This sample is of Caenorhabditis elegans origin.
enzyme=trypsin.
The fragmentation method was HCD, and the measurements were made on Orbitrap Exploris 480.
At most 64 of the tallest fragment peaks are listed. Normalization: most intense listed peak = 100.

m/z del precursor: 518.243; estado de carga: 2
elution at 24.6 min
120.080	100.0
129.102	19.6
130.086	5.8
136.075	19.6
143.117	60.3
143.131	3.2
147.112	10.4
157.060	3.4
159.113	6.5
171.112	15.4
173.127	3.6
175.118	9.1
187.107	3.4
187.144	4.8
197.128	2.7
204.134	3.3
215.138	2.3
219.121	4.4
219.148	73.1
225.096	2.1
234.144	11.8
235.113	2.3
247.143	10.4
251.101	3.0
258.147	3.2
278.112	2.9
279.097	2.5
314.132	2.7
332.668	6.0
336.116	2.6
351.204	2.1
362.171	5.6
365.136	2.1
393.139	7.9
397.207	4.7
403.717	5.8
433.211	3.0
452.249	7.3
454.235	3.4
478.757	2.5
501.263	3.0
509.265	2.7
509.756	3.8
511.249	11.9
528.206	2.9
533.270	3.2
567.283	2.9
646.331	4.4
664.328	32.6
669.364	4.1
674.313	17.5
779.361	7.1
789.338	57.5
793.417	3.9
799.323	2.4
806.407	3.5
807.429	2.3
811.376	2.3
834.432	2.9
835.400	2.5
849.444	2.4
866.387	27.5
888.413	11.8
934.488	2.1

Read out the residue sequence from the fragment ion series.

Precursor m/z = 518.243, charge = 2+, neutral mass = 1034.471 Da.

y ladder, starting at 19.018 for water plus a proton, read from the C-terminus:
y1 147.112: +128.094 = K
y2 234.144: +87.032 = S
y3 397.207: +163.063 = Y
y(n) 511.249: +114.042 = a gap consistent with N, or G + G
y(n) 674.313: +163.064 = Y
y(n) 789.338: +115.025 = D
y(n) 888.413: +99.075 = V
Step from the last y ion to MH+: 147.07 = F

The b ions, taken from the N-terminus, build up from a proton (1.007):
b2 247.143: +246.136 = a gap that fits F + V (order open)
b3 362.171: +115.028 = D

Reading, N- to C-terminus: FVDY<114.042>YSK (unresolved stretches are given as masses).

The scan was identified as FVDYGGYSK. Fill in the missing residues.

- GG: calculated 114.043, observed 114.042
Its calculated mass is 1034.471 Da, and the precursor gives 1034.471.

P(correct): 0.99
Fragment annotation: 120.080 -> F immonium, 129.102 -> y1-H2O, 130.086 -> y1-NH3, 136.075 -> Y immonium, 147.112 -> y1, 219.148 -> a2, 234.144 -> y2, 247.143 -> b2, 251.101 -> YS internal, 278.112 -> YGG internal, 279.097 -> DY internal, 336.116 -> DYG internal, 362.171 -> b3, 393.139 -> DYGG internal, 397.207 -> y3, 511.249 -> y5, 674.313 -> y6, 789.338 -> y7, 888.413 -> y8